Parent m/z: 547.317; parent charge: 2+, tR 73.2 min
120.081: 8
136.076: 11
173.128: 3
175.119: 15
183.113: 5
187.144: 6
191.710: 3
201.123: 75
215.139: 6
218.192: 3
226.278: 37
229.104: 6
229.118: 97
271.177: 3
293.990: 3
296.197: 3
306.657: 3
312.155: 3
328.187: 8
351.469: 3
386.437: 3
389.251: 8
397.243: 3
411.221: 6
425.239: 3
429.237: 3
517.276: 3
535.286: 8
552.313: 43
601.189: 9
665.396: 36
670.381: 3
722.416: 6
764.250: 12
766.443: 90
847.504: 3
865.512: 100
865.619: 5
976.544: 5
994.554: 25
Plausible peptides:
1) VEVTIYTLR	0.99
Modified residues: none
Share of listed intensity explained: 81%
Backbone bonds with an ion: 7 of 8
Species: Chlamydomonas reinhardtii
Matched peaks: 175.12 [y1]; 389.25 [y3]; 552.31 [y4]; 665.40 [y5]; 766.44 [y6]; 865.51 [y7]; 994.55 [y8]; 229.12 [b2]; 328.19 [b3]; 429.24 [b4]; 271.18 [y2-17]; 535.29 [y4-17]; 847.50 [y7-18]; 976.54 [y8-18]; 411.22 [b4-18]; 201.12 [a2]; 187.14 [internal TI-28]; 215.14 [internal TI]; 136.08 [immonium Y]

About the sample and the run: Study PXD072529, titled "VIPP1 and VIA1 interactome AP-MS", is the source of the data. Organisms in this study: Synechocystis sp. PCC 6803 and Chlamydomonas reinhardtii. The enzyme used for digestion was trypsin. Fragmentation by HCD.